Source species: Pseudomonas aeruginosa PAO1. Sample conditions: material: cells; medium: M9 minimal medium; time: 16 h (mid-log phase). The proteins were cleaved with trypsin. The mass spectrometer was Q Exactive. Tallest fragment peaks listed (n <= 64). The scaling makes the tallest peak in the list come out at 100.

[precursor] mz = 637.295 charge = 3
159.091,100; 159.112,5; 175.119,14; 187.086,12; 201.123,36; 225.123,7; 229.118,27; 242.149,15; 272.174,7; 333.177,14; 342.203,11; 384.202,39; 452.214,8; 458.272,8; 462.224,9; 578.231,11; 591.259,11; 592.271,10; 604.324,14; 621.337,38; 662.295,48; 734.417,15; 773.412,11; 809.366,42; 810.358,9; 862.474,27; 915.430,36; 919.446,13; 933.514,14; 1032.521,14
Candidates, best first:
1) FVHPDTFAWFAEEGEK - probable
Modified residues: none | Calculated monoisotopic mass: 1908.8683 Da | Explained intensity: 48% | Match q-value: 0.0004 | Protein: Lipoyl synthase (lipA, Q9HX25) | Taxon: Pseudomonas aeruginosa | Stretches of unproven order: F1-H3, P4-A8, G14-K16
Peak assignments:
159.091	imm(W)
333.177	y3
384.202	b3
462.224	y4
591.259	y5
662.295	y6
809.366	y7
915.430	b8
Further peaks fit a co-eluting peptide: DLLAQLYSPVR/2 at m/z 637.86, with y1 175.119, b2 229.118, b3 342.203, y4 458.272, y5 621.337, y6 734.417, y7 862.474, y8 933.514